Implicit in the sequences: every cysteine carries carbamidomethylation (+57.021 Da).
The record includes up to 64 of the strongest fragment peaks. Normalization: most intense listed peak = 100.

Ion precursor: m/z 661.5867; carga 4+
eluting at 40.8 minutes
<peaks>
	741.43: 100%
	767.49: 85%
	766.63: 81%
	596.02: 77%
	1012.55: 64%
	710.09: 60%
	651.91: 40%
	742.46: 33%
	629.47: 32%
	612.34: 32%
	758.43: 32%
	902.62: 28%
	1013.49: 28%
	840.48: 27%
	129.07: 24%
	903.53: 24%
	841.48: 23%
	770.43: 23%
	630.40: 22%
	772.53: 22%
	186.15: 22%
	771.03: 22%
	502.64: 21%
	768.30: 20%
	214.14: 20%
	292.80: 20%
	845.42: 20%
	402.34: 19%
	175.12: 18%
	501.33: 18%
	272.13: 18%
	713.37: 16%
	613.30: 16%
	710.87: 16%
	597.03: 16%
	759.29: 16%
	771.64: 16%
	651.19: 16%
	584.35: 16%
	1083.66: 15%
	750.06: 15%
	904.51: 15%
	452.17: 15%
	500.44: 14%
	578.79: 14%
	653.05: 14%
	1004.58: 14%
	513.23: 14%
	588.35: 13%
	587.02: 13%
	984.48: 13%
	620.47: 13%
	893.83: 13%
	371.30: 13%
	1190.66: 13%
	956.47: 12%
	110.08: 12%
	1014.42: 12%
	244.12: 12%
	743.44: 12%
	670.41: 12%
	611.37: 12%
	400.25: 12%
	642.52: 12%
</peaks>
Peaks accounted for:
175.12: y1
402.34: y3
501.33: y4
629.47: y5
766.63: y6
903.53: y7
1004.58: y8
1190.66: y10
596.02: y10²⁺
710.09: y12²⁺
767.49: y13²⁺
845.42: y15²⁺
902.62: y16²⁺
129.07: b2
244.12: b3
400.25: b4
513.23: b5
612.34: b6
741.43: b7
371.30: b7²⁺
840.48: b8
611.37: y5-H2O
758.43: y13-H2O²⁺
584.35: a6
110.08: imm H
742.46: b7+i
904.51: y7+i
Hits:
1. AGDRLVEVNGVN(+0.98)VEGETHHQVVQR (confidence 60%)
2. AGDRLVEVN(+0.98)GVNVEGETHHQVVQR (confidence 35%)
From protein: Na(+)/H(+) exchange regulatory cofactor NHE-RF2 (Nherf2, Q9JHL1)
Organism: Mus musculus
Precursor neutral mass: 2642.318 Da

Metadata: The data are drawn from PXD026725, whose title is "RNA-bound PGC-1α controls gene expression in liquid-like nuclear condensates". The sample analysed here came from Mus musculus. The proteins underwent trypsin digestion. Fragments were measured at unit resolution, so match them within 0.5 m/z.